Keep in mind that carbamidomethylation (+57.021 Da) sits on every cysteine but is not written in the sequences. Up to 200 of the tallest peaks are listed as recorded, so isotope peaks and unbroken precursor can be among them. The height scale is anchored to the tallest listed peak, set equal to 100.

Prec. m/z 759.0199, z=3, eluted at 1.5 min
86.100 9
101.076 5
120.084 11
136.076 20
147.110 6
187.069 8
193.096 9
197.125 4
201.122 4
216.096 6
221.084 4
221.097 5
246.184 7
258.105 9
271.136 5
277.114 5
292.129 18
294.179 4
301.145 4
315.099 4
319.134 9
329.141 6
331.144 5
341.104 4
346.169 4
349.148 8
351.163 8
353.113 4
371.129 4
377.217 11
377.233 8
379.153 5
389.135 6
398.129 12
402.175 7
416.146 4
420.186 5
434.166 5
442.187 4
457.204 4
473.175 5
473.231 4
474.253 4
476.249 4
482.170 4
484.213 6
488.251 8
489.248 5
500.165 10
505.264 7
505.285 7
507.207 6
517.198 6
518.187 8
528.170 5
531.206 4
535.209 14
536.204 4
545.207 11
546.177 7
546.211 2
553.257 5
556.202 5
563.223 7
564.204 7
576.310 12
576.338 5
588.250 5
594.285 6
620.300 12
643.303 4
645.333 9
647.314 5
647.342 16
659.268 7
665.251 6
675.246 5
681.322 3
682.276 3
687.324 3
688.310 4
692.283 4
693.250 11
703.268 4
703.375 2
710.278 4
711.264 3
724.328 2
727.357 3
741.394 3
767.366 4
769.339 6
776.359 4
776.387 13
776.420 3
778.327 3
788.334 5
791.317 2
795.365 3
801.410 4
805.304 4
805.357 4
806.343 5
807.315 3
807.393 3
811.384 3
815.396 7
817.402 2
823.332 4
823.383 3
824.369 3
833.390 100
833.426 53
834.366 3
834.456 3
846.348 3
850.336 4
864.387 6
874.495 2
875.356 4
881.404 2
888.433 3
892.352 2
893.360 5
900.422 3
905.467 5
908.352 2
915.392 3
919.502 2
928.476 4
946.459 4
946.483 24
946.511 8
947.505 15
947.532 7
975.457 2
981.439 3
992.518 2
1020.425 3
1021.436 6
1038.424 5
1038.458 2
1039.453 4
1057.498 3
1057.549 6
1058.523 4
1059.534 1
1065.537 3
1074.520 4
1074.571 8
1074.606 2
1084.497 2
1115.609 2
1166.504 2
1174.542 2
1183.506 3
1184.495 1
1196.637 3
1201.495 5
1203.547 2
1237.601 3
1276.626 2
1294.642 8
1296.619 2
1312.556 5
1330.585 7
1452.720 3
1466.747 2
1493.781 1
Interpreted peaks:
m/z 120.084: F immonium
m/z 136.076: Y immonium
m/z 147.110: y1
m/z 216.096: internal-SAG
m/z 246.184: y2
m/z 292.129: internal-AGY
m/z 331.144: internal-AQM
m/z 341.104: b3-H2O
m/z 349.148: internal-GYQ
m/z 377.217: y3
m/z 398.129: b4-H2O
m/z 416.146: b4
m/z 420.186: internal-AGYQ
m/z 434.166: internal-DNGF
m/z 488.251: y4-NH3
m/z 505.285: y4
m/z 545.207: b5-H2O
m/z 546.177: b5-NH3
m/z 546.211: b5-H2O 13C
m/z 576.310: y5
m/z 647.342: y6
m/z 682.276: a6
m/z 693.250: b6-NH3
m/z 710.278: b6
m/z 776.387: y7
m/z 805.357: b7-H2O
m/z 806.343: b7-NH3
m/z 815.396: y8-H2O
m/z 833.426: y8
m/z 893.360: b8-NH3
m/z 928.476: y9-H2O
m/z 946.511: y9
m/z 981.439: b9
m/z 1020.425: b10-H2O
m/z 1021.436: b10-NH3
m/z 1038.458: b10
m/z 1057.549: y10-NH3
m/z 1074.571: y10
m/z 1183.506: b11-H2O
m/z 1184.495: b11-NH3
m/z 1201.495: b11
m/z 1237.601: y11
m/z 1276.626: y12-H2O
m/z 1294.642: y12
m/z 1312.556: b12-NH3
m/z 1452.720: y14
Best hit: EDNGFFISAGYQIGEAAQMVK
Probability correct: 99%
Modified residues: none | Theoretical neutral mass: 2274.0627 Da | Error: -10.9 ppm | Share of listed intensity explained: 35% | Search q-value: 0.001 | Neutral mass: 2274.038 Da

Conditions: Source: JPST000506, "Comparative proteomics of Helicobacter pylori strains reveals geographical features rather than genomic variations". The sample: organism: Helicobacter pylori. Enzymatic digestion was performed using trypsin.